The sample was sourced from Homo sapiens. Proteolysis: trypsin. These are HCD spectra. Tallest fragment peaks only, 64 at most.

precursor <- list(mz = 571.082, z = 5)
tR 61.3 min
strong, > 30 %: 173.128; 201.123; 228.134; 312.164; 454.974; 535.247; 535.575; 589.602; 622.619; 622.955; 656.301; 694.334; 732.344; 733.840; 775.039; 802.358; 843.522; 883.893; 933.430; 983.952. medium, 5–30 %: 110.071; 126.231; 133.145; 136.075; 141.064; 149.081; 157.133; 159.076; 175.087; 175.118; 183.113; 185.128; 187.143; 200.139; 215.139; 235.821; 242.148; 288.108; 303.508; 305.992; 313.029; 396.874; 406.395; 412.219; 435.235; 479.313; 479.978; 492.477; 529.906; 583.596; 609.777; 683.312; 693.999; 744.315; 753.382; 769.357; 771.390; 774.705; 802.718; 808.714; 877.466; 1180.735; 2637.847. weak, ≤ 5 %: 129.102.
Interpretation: INSLTGANITVYHTFHDEVDEYRR selected as M+1 (highly likely)
Chemical formula: C125H188N36O41 | Theoretical neutral mass: 2849.3733 Da | Cleavages seen: 12 of 23 | From protein: DNA-dependent metalloprotease SPRTN (SPRTN, Q9H040) | Position in protein: 141-164 | Residues the ladder does not order: I1-N2, S3-T5, G6-N8, H16-D20, E21-R23
Ions assigned:
- 110.07: imm H
- 136.08: imm Y
- 141.06: int. TG-H2O
- 159.08: int. TG
- 173.13: int. SL-CO
- 175.12: y1
- 183.11: int. SL-H2O
- 187.14: int. LT-CO
- 200.14: a2
- 201.12: int. SL
- 215.14: int. LT
- 228.13: b2
- 312.16: y4²⁺
- 535.25: y12³⁺
- 589.60: y13³⁺
- 609.78: y9²⁺
- 622.62: y14³⁺
- 622.96: y14³⁺ isotope
- 656.30: y15³⁺
- 683.31: y10²⁺
- 694.00: y16³⁺
- 694.33: y16³⁺ isotope
- 733.84: y11²⁺
- 753.38: b8-H2O
- 771.39: b8
- 774.71: y19³⁺
- 775.04: y19³⁺ isotope
- 802.36: y12²⁺
- 883.89: y13²⁺
- 933.43: y14²⁺
- 983.95: y15²⁺